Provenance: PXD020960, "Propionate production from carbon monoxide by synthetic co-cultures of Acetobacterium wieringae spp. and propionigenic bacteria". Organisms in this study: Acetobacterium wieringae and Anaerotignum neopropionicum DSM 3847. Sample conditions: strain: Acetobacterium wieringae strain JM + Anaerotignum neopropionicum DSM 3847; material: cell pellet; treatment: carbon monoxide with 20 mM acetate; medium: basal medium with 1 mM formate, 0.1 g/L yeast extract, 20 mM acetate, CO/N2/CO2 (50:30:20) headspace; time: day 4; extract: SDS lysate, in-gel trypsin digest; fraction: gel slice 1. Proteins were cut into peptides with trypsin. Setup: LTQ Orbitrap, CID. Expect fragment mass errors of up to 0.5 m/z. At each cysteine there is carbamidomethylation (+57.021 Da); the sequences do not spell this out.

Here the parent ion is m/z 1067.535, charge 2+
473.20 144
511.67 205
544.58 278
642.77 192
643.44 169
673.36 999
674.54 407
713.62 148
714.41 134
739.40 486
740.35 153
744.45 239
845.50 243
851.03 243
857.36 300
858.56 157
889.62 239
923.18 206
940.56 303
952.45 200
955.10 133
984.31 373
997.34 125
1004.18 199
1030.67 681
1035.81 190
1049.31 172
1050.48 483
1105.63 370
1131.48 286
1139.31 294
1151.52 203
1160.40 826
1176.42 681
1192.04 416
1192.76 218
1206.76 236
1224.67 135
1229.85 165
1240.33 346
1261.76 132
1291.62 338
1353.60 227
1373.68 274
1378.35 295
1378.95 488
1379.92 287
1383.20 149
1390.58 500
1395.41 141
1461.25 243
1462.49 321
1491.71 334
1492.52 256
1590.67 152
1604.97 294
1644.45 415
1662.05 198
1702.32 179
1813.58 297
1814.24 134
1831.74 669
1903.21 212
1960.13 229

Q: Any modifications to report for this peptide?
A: Yes. The peptide carries the following: oxidation on M12.

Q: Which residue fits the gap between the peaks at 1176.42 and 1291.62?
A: The gap is 115.20, which matches aspartate (D), residue mass 115.03.

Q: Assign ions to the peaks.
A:
y7 673.36
y12 1176.42
b18 1831.74
b13 1390.58
y14 1378.95
b7-NH3 739.40
y7 isotope 674.54
y11 1105.63
y13 1291.62
y15 1491.71
y9 857.36
y16 1604.97
y14 isotope 1379.92
b13-NH3 1373.68
y15 isotope 1492.52
y8 744.45
b20 1960.13
b6 643.44
b7-NH3 isotope 740.35
b15 1590.67
y5 473.20

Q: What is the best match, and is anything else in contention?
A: NSVDNLISDATM(+15.99)LAEAGIAGR - 90%

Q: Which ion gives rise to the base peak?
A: m/z 673.36 is y7: the last 7 residues (EAGIAGR), charge 1+.

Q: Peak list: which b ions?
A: b6, b13, b15, b18 and b20.

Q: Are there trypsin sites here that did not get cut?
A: The peptide contains none.